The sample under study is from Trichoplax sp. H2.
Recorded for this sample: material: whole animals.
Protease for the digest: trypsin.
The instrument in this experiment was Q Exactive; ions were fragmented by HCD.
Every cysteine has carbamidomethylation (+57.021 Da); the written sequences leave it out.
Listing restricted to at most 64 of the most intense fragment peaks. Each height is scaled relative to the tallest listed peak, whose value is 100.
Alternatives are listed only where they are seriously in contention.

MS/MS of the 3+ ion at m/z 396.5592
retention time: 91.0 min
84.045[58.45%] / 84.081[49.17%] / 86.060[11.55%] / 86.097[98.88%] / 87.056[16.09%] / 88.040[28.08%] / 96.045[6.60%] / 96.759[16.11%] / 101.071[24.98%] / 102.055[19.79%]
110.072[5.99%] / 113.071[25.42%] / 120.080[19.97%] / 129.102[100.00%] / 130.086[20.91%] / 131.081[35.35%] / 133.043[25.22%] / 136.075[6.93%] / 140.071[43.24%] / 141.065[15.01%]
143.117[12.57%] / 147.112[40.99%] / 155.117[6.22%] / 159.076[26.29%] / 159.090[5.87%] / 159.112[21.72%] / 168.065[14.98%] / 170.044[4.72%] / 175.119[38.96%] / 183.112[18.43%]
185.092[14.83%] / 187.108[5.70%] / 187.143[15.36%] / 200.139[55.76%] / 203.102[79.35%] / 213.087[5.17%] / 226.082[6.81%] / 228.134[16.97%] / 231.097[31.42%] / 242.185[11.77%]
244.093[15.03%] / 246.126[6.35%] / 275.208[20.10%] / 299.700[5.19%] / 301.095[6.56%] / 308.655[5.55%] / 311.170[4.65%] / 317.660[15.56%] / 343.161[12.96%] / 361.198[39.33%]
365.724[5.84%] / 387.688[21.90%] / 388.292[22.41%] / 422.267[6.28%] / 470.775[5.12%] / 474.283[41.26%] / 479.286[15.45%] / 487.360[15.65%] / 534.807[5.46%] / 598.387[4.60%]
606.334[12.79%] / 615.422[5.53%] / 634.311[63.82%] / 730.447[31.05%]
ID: TENLDQVLKK [0.99]
Modifications: none | Formula: C51H90N14O18 | Monoisotopic mass: 1186.6558 Da | Bond coverage: 8 of 9
Fragment ions: [(147.112, "y1"), (275.208, "y2"), (388.292, "y3"), (487.360, "y4"), (615.422, "y5"), (730.447, "y6"), (365.724, "y6++"), (422.267, "y7++"), (479.286, "y8++"), (231.097, "b2"), (129.102, "y1-H2O"), (130.086, "y1-NH3"), (598.387, "y5-NH3"), (299.700, "y5-NH3++"), (470.775, "y8-NH3++"), (534.807, "y9-H2O++"), (213.087, "b2-H2O"), (203.102, "a2"), (343.161, "internal NLD"), (84.045, "immonium E-H2O"), (84.081, "immonium K-NH3"), (86.097, "immonium L/I"), (87.056, "immonium N"), (88.040, "immonium D"), (101.071, "immonium Q"), (102.055, "immonium E")]